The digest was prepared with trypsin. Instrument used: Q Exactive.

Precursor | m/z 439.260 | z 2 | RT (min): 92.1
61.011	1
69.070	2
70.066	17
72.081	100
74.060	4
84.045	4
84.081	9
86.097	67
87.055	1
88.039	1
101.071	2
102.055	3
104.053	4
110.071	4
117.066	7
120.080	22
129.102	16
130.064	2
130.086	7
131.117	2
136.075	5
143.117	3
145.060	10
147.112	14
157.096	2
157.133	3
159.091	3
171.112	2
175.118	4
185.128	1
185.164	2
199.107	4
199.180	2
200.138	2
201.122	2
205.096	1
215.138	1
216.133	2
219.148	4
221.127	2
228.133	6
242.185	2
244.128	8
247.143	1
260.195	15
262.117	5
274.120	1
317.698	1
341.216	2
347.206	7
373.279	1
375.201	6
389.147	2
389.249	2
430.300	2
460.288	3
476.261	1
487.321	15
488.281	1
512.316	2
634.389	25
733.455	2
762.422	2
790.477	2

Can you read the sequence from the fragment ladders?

Converting the precursor at m/z 439.260 (2+) to neutral mass gives 876.505 Da.

The y ions, taken from the C-terminus, build up from water plus a proton (19.018):
y1 147.112: +128.094 = K
y2 260.195: +113.083 = L/I
y3 373.279: +113.084 = L/I
y4 430.300: +57.021 = G
y5 487.321: +57.021 = G
y6 634.389: +147.068 = F
y7 733.455: +99.066 = V
y8 790.477: +57.022 = G
The gap from the last y ion to the whole peptide (MH+) is 87.04, which corresponds to S

Reading the b ions from the N-terminus, with a proton (1.007) as the start:
b2 145.060: +144.053 = a mass that would fit G + S
b3 244.128: +99.068 = V

Peptide: SGVFGGILK | calculated mass: 876.507 Da. The masses do not tell L from I, so that choice is not read from the ladders.

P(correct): 99%
Peaks accounted for: y1 at 147.112, y2 at 260.195, y3 at 373.279, y4 at 430.300, y5 at 487.321, y6 at 634.389, y6++ at 317.698, y7 at 733.455, y8 at 790.477, b2 at 145.060, b3 at 244.128, y1-H2O at 129.102, y1-NH3 at 130.086, y2-H2O at 242.185, a2 at 117.066, a3 at 216.133, internal GI-CO at 143.117, internal GV at 157.096, internal GI at 171.112, internal FG at 205.096, internal VF-CO at 219.148, internal GGI at 228.133, internal VF at 247.143, internal FGG at 262.117, internal GGIL at 341.216, internal FGGI at 375.201, imm. V at 72.081, imm. K-NH3 at 84.081, imm. L/I at 86.097, imm. F at 120.080